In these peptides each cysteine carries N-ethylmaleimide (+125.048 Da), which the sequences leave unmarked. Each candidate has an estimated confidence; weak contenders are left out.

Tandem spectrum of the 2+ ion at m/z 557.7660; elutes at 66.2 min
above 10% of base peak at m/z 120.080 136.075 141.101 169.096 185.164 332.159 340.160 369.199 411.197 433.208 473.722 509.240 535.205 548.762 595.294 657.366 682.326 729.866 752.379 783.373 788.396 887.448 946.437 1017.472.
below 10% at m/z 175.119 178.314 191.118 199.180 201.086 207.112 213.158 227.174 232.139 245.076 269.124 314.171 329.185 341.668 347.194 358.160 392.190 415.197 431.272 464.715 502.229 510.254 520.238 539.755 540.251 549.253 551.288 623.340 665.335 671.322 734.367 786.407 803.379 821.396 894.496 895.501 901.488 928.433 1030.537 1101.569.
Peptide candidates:
#1 PAYTSPEHGR (confidence 99%)
Modified residues: none | Chemical formula: C48H71N15O16 | Calculated mass: 1113.5203 Da | Backbone bonds with an ion: 8 of 9 | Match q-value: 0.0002
Annotated peaks: 136.075: imm. Y, 141.101: a2, 169.096: b2, 175.119: y1, 232.139: y2, 332.159: b3, 341.668: y6²⁺, 369.199: y3, 392.190: y7²⁺, 415.197: b4-H2O, 433.208: b4, 464.715: y8-H2O²⁺, 473.722: y8²⁺, 502.229: b5-H2O, 509.240: y9²⁺, 520.238: b5, 548.762: precursor-H2O²⁺, 549.253: precursor-NH3²⁺, 595.294: y5, 682.326: y6, 783.373: y7, 928.433: y8-H2O, 946.437: y8, 1017.472: y9

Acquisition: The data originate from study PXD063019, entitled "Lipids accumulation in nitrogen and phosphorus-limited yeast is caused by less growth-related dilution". Organisms in this study: Yarrowia lipolytica and Rhodotorula toruloides. Sample details: strain: IFO0880; material: cells; method: label-free data-dependent acquisition, Orbitrap Fusion Lumos. Proteolysis was carried out with trypsin. Precursor fragmentation: HCD.